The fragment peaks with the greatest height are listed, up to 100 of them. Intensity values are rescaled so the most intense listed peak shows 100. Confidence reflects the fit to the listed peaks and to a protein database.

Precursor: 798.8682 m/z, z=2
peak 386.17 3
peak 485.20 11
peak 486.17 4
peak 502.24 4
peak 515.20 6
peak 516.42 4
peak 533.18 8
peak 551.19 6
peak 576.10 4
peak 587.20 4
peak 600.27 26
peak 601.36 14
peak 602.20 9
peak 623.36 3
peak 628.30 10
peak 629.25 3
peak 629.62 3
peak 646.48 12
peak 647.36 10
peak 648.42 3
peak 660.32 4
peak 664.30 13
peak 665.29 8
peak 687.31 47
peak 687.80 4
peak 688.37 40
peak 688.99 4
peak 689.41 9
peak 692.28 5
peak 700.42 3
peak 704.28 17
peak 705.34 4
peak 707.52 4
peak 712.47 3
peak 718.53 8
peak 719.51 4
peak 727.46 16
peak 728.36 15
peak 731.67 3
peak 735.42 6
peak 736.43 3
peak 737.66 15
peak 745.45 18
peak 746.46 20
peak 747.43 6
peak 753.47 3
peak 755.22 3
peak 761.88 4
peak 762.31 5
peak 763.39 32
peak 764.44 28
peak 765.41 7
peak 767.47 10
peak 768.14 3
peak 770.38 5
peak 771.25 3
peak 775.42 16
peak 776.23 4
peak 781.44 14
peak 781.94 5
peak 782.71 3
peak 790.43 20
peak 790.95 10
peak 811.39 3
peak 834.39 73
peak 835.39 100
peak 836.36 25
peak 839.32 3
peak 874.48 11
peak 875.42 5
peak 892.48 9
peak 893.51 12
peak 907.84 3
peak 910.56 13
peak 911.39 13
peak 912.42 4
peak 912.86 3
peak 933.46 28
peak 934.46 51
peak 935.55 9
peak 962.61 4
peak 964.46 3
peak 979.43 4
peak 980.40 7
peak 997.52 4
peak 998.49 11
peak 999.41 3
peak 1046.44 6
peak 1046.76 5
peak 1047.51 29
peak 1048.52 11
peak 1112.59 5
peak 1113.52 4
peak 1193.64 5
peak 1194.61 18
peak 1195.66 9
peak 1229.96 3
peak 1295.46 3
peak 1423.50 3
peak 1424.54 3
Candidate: ASGSTFLVFSDYM[+15.9949]R
Confidence: 99%
Formula: C71H105N17O23S | Precursor mass error: -4.5 ppm | Bond coverage: 7 of 13 | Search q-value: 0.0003 | Organism: Prymnesium parvum | Stretches of unproven order: A1-T5, Y12-R14
Assignments:
m/z 485.20: y3
m/z 600.27: y4
m/z 687.31: y5
m/z 834.39: y6
m/z 933.46: y7
m/z 1046.44: y8
m/z 1193.64: y9
m/z 551.19: b6
m/z 664.30: b7
m/z 763.39: b8
m/z 910.56: b9
m/z 997.52: b10
m/z 1112.59: b11
m/z 386.17: b5-H2O
m/z 533.18: b6-H2O
m/z 745.45: b8-H2O
m/z 892.48: b9-H2O
m/z 979.43: b10-H2O
m/z 735.42: a8
m/z 486.17: y3 13C
m/z 1113.52: b11 13C

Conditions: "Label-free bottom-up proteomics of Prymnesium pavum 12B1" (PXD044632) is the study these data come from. The sample originates from Prymnesium parvum. Experimental condition: strain: 12B1; material: lyophilized cell pellet; extract: tryptic peptides (urea/SDS lysate). Protein cleavage by trypsin. Peptides were fragmented with CID and the spectra were recorded on Orbitrap Fusion. The fragment scans are low resolution (about ±0.5 m/z).